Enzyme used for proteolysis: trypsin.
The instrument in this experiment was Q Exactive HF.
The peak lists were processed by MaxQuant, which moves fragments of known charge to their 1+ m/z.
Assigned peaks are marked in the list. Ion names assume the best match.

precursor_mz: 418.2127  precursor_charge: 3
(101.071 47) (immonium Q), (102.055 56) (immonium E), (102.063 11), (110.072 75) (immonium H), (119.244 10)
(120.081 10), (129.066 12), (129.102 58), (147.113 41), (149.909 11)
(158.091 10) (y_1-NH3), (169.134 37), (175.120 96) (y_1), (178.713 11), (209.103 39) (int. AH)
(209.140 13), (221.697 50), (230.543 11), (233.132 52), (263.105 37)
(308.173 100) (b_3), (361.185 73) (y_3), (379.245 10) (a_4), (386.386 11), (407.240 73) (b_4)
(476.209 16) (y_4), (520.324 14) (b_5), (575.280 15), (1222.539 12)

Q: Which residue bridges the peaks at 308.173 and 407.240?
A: The residue matching the gap of 99.067 is valine (V), residue mass 99.068.

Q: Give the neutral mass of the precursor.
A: Result 1251.616 Da; calc: (m/z − 1.00728) × 3.

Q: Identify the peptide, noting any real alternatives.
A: VAHVIEQDGER, confident, 99%

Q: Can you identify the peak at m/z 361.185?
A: The ion y_3 gives the peak at m/z 361.185; it corresponds to the last 3 residues (GER), charge 1+.

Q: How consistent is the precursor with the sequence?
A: Theory gives m/z 418.2142; the error is then -3.6 ppm.

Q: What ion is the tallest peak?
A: What appears at m/z 308.173 is b_3, namely the first 3 residues (VAH), charge 1+.